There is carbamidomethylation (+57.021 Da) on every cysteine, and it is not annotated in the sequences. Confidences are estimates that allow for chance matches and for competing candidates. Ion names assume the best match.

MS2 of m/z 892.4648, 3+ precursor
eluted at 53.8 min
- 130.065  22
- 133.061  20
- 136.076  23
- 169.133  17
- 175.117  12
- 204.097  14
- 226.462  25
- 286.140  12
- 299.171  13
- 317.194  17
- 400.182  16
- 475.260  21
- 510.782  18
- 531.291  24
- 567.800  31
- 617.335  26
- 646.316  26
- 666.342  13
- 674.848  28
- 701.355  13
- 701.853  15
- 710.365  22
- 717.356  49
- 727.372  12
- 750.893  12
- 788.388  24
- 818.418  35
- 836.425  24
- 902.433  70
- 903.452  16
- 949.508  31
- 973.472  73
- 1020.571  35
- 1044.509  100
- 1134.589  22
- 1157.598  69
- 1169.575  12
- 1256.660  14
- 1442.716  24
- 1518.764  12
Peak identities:
175.117  y1 +R
317.194  y3 +AA
531.291  y5 +VD
646.316  y6 +D
717.356  y7 +A
788.388  y8 +A
902.433  y9 +N
973.472  y10 +A
1044.509  y11 +A
1157.598  y12 +L
1256.660  y13 +V
1442.716  y15 +DA
836.425  b9
949.508  b10 +L
475.260  b10++
510.782  b11++ +A
1134.589  b12 +N
567.800  b12++
617.335  b13++ +V
674.848  b14++ +D
710.365  b15++ +A
818.418  b9-H2O
666.342  b14-NH3++
701.355  b15-H2O++
701.853  b15-NH3++
750.893  b16-H2O++
286.140  int. VDA
299.171  int. LAN
400.182  int. ANVD
Best match: ALHAAADSVLANVDAVLAANAADVDAAR
Match probability: 0.99
Theoretical neutral mass: 2674.3675 Da | Precursor mass error: +1.9 ppm | Matched intensity: 81% | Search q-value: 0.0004 | Order taken from the database: A1-V9, V24-D25

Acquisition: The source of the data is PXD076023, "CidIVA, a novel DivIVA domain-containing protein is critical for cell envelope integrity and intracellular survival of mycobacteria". Sample details: organism: Mycobacterium smegmatis; material: cell lysate immunoprecipitate; treatment: anti-FLAG pull-down; time: 12 h growth. The sample was digested using trypsin. How were the spectra acquired? On orbitrap, using HCD.